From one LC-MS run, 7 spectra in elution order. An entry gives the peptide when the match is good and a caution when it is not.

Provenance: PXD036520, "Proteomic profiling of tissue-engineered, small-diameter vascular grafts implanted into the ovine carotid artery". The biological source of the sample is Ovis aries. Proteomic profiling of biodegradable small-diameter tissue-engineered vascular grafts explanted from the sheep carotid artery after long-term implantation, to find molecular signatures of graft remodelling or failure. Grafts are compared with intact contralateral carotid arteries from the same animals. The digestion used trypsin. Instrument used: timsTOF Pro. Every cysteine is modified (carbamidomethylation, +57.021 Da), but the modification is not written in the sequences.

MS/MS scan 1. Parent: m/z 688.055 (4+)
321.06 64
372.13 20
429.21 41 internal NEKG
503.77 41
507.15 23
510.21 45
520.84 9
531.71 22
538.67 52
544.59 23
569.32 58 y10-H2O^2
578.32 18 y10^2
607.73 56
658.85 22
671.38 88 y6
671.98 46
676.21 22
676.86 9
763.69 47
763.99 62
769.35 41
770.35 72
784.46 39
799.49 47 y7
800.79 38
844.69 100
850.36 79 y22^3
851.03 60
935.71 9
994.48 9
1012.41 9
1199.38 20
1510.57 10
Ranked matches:
1) SLDECCHSESSAACLNEKGPQLTR 60%
2) something unlisted 40%
Observed mass: 2748.191 Da

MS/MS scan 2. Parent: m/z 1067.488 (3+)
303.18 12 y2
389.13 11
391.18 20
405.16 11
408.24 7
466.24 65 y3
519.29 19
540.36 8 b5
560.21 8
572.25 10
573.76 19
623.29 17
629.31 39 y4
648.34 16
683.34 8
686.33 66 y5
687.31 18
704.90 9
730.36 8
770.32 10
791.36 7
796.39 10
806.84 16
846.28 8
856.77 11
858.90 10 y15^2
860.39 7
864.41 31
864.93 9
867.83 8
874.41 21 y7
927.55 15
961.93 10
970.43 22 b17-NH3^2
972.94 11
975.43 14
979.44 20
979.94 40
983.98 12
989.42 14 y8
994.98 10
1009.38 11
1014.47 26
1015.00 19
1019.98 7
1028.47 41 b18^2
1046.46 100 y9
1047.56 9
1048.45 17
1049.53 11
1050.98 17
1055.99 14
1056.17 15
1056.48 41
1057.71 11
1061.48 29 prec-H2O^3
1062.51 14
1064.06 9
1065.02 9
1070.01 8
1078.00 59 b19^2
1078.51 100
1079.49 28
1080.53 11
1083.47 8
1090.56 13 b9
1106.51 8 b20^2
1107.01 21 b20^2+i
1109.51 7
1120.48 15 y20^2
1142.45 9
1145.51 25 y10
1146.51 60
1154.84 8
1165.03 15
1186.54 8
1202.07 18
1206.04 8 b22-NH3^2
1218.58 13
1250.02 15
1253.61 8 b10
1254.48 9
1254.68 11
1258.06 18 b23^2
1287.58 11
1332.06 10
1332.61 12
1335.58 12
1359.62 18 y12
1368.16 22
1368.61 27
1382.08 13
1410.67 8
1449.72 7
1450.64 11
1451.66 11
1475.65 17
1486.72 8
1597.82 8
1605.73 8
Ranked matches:
1) AIKQVYEEEYGSSLEDDVVGDTSGYYQR 99%
Modified residues: none
Chemical formula: C139H206N34O53
Bonds covered: 14 of 27
Observed mass: 3199.442 Da

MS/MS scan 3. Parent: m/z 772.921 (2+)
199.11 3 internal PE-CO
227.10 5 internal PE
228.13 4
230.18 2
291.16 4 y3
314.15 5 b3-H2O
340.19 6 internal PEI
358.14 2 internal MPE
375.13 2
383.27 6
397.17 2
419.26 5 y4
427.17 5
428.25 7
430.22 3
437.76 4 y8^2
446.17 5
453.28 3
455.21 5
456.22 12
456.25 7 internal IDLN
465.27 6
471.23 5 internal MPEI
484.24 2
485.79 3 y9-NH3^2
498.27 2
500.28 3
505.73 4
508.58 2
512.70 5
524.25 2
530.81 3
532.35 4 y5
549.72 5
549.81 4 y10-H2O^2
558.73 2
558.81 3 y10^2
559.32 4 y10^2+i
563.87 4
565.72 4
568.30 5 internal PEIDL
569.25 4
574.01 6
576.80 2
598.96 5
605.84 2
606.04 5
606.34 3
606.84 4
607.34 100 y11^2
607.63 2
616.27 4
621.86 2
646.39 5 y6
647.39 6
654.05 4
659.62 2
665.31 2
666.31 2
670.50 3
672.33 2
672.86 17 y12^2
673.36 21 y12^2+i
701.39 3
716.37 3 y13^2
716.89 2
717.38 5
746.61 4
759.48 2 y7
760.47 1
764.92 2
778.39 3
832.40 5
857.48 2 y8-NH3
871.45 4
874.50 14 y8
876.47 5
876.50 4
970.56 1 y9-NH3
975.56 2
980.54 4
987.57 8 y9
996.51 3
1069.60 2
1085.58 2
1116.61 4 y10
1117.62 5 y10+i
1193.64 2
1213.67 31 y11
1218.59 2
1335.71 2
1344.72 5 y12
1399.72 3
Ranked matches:
1) ISMPEIDLNLKGSK 99%
Modified residues: none
Chemical formula: C67H117N17O22S
Bonds covered: 11 of 13
Observed mass: 1543.827 Da

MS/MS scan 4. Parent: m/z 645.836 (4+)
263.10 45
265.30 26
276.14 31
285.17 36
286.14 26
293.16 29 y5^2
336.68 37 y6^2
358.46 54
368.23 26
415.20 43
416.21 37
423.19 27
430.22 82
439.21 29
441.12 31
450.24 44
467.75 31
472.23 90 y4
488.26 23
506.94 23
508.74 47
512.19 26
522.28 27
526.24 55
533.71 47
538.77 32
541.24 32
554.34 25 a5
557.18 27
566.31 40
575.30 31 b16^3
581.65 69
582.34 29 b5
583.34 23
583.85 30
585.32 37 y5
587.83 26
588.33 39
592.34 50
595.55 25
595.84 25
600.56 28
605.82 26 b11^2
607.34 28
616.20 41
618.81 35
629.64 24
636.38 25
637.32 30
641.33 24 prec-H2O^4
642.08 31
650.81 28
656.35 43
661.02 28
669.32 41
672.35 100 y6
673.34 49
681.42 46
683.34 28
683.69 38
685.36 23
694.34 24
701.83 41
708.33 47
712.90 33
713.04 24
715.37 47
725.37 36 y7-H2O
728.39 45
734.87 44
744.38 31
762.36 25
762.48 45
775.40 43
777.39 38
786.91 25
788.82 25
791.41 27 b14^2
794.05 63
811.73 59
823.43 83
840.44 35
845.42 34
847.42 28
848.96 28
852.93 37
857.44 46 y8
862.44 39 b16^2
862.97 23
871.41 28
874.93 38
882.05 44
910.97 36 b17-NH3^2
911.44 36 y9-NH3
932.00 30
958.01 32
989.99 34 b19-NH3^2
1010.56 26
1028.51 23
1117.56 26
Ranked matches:
1) LALFHVEQGKSLEEAANASLGHMK 90%
Modified residues: none
Chemical formula: C113H182N32O35S
Bonds covered: 7 of 23
Observed mass: 2579.315 Da

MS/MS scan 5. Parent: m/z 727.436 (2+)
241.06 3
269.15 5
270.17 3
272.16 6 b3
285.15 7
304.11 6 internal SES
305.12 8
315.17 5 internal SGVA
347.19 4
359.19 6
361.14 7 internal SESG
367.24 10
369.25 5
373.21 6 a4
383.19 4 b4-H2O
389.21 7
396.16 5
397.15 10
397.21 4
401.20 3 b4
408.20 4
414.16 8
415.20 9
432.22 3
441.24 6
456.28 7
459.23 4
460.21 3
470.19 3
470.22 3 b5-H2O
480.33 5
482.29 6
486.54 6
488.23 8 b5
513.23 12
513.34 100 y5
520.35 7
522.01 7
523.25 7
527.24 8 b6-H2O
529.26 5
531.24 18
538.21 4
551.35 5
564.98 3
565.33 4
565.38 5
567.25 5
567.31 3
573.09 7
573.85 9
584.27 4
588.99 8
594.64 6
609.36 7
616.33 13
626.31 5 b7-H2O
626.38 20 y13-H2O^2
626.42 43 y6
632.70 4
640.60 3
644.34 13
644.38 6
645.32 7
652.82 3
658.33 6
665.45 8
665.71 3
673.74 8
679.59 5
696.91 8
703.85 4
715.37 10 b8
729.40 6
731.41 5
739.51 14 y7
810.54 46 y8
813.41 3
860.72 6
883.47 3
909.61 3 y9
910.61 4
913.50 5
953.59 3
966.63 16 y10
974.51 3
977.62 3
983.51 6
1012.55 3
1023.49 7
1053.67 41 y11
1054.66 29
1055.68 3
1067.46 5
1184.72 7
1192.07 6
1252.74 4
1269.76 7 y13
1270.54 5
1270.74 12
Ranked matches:
1) AISESGVALIPGLVK 99%
Modified residues: none
Chemical formula: C66H116N16O20
Bonds covered: 9 of 14
From protein: Carboxylic ester hydrolase (JEQ12_004997, A0A836A1E8)
Position in protein: 243-257
Species: Ovis aries
Observed mass: 1452.857 Da

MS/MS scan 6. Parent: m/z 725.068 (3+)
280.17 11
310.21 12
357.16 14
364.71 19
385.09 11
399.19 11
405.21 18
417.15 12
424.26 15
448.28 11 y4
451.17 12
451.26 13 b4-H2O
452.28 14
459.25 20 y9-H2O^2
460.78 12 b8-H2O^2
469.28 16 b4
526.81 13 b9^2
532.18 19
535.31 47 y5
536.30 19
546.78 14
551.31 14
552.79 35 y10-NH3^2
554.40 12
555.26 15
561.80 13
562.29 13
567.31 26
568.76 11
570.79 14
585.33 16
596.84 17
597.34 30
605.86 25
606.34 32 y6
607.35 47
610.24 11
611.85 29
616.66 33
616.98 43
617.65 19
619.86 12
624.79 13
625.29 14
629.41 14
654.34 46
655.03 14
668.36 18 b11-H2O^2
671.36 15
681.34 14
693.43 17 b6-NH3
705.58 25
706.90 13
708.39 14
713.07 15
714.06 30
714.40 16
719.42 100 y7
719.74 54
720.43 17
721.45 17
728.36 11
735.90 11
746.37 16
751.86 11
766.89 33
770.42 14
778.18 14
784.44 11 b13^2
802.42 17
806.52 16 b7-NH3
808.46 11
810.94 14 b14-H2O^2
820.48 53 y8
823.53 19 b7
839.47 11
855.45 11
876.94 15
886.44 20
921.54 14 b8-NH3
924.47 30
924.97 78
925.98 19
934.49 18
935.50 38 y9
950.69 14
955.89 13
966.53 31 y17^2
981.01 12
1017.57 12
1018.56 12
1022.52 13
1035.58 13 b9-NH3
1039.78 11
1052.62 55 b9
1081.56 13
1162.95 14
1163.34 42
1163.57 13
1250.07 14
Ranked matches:
1) QLNLKLLDNWDTLASTLSK 99%
Modified residues: none
Chemical formula: C97H161N25O31
Bonds covered: 10 of 18
Observed mass: 2172.182 Da

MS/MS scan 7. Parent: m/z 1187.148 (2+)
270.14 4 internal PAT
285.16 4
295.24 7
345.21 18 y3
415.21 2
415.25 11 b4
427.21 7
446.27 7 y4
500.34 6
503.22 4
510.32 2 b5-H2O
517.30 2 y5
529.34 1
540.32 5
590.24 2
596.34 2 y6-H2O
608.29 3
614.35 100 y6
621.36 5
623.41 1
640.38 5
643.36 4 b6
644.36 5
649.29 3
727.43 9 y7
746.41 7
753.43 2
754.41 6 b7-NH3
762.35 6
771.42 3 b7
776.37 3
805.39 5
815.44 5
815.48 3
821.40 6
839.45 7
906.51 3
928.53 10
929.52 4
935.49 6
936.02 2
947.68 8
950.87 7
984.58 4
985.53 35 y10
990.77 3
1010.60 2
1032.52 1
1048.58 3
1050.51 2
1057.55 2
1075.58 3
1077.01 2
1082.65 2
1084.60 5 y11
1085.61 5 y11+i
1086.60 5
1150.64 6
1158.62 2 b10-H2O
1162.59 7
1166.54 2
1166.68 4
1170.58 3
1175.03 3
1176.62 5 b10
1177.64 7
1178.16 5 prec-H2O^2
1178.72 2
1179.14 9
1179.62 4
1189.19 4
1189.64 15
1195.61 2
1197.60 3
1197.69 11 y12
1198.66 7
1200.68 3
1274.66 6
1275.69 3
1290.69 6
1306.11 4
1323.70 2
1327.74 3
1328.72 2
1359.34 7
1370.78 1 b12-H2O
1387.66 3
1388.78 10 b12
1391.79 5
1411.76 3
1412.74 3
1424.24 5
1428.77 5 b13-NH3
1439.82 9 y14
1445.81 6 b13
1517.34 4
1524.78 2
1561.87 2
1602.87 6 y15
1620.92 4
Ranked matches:
1) ILTSLDQYLELVGNSLPATTPK 99%
Modified residues: none
Chemical formula: C107H177N25O35
Bonds covered: 13 of 21
Observed mass: 2372.281 Da